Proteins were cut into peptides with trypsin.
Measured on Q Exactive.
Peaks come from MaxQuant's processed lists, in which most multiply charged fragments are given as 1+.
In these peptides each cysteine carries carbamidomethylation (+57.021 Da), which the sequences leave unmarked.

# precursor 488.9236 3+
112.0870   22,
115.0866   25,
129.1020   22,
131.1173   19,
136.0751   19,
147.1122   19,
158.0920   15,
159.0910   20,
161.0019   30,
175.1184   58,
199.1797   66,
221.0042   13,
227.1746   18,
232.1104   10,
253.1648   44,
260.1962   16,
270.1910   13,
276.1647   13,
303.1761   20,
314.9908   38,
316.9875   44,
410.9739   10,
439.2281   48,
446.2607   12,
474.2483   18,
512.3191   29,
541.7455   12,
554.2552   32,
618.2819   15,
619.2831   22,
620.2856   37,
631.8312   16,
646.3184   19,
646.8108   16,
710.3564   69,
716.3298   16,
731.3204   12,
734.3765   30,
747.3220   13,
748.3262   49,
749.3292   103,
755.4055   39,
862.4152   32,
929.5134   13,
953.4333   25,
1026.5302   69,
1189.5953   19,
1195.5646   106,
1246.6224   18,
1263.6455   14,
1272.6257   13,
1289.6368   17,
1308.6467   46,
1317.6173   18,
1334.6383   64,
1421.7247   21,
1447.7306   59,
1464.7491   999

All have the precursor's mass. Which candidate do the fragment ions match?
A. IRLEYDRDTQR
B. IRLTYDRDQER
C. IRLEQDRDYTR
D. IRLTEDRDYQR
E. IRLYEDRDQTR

C = IRLEQDRDYTR.

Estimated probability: 99%
Fragment ions: {"112.0870": "immonium R-NH3", "136.0751": "immonium Y", "158.0920": "y1-NH3", "175.1184": "y1", "253.1648": "b2-NH3", "270.1910": "b2", "276.1647": "y2", "439.2281": "y3", "512.3191": "b4", "541.7455": "y8++", "554.2552": "y4", "710.3564": "y5", "755.4055": "b6", "953.4333": "y7", "1026.5302": "b8", "1189.5953": "b9", "1195.5646": "y9", "1272.6257": "b10-H2O", "1334.6383": "y10-NH3", "1464.7491": "prec"}